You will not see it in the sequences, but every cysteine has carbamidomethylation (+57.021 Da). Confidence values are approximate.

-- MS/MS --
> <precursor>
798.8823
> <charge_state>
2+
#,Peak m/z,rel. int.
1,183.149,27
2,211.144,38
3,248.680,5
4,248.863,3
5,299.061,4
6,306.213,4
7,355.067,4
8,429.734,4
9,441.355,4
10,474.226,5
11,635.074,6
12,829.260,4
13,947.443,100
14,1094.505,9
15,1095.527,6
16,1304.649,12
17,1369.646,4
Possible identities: {"YEPLFPYFAYMR": "fairly confident"}
Modified residues: none; Formula: C80H105N15O18S; Mass error: +1.1 ppm; Explained intensity: 80%; Bond coverage: 3 of 11; Protein: Isoleucine--tRNA ligase, cytoplasmic (iars-1, Q21926); Protein positions: 289-300; Neutral mass: 1595.750 Da; Order not fixed by the main ion series: Y1-E2, P3-L4, P6-R12
Marked peaks: y7 at 947.443 | int(PL) at 211.144 | int(PL-CO) at 183.149 | y10 at 1304.649 | y8 at 1094.505 | y7++ at 474.226

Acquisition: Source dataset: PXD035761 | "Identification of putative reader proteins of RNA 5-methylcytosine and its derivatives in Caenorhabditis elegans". Sampled organism(s): Caenorhabditis elegans. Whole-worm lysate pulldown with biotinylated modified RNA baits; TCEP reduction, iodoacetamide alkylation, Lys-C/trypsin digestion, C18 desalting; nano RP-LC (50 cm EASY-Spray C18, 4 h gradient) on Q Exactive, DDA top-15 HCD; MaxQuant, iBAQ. Conditions of this sample: material: whole worm lysate, RNA bait pulldown; time: gravid adult; medium: NGM plates with E. coli HB101. Cleaved with trypsin. The mass spectrometer used for acquisition was Q Exactive. Multiply charged fragments may be listed at their singly charged m/z, since the data were charge-deconvoluted.